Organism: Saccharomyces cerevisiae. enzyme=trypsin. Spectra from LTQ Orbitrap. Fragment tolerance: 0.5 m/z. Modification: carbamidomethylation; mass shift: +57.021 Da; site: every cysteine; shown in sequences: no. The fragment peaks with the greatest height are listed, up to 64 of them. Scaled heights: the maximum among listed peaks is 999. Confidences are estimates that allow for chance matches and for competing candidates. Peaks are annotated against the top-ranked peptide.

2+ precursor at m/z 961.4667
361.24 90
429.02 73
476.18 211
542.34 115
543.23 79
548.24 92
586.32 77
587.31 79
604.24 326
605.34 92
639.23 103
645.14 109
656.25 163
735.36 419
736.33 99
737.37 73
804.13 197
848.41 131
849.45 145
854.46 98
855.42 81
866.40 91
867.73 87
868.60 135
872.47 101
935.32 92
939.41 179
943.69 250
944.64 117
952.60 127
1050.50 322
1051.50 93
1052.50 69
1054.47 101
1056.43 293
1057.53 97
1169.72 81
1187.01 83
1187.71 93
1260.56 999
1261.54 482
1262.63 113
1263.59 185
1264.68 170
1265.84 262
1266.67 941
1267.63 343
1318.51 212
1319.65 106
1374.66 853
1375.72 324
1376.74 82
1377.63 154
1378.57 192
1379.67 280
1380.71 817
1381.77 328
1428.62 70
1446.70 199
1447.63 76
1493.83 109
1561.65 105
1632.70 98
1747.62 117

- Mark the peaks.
  1266.67: y11; 1380.71: y12; 735.36: b7-H2O; 1267.63: y11 isotope; 1381.77: y12 isotope; 1050.50: b10-H2O; 1056.43: y9; 804.13: y14++; 656.25: b6; 849.45: b8-NH3; 868.60: y15++; 848.41: b8-H2O; 952.60: parent-H2O++; 542.34: b5; 1493.83: y13; 639.23: b6-NH3; 854.46: y7; 1057.53: y9 isotope; 866.40: b8; 1169.72: y10; 429.02: b4

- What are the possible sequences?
  GEELINPISDLMQDADR[Label:13C(6)] 99%

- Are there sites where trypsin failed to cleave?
  None.

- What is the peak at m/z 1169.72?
  You are looking at y10 at m/z 1169.72, which corresponds to the last 10 residues (ISDLMQDADR), charge 1+.

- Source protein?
  Nicotinamidase (PNC1, P53184), residues 25 to 41.

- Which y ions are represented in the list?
  y7, y9, y10, y11, y12, y13, y14 and y15.